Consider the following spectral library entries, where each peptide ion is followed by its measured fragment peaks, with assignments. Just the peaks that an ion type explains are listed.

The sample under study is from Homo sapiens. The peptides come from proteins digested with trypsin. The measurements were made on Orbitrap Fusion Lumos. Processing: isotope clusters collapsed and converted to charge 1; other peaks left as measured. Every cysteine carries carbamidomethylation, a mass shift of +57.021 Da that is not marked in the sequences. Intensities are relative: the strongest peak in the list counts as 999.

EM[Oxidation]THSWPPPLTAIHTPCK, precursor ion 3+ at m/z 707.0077
110.071 265 imm(H)
129.102 156 y1-H2O
130.086 73 y1-NH3
147.113 136 y1
159.092 228 imm(W)
211.120 47 int. TH-CO
239.114 180 int. TH
251.150 49 int. IH
258.091 88 int. PC
274.120 59 int. SW
307.143 169 y2
321.653 48 y5²⁺
326.146 46 int. THS
352.199 51 int. IHT
383.231 60 int. PLTA
404.197 999 y3
423.237 160 int. TAIH
443.184 200 b7²⁺
482.706 48 b8-H2O²⁺
491.713 74 b8²⁺
497.182 98 b4-H2O
505.247 449 y4
515.202 83 b4
540.230 52 b9²⁺
584.216 234 b5-H2O
593.364 47 int. PPLTAI
602.225 216 b5
624.293 302 y5-H2O
633.373 116 int. PLTAIH
642.304 418 y5
755.383 102 y6
760.312 253 a6
770.294 922 b6-H2O
788.305 901 b6
808.408 46 y7-H2O
826.426 279 y7
857.364 256 a7
867.347 498 b7-H2O
885.352 92 b7
909.461 92 y8-H2O
927.477 608 y8
1040.553 162 y9
1120.604 282 y10-NH3
1137.611 790 y10
1216.657 187 y11-H2O
1217.645 54 y11-NH3
1234.665 850 y11
1331.716 252 y12
Estimated probability: 98%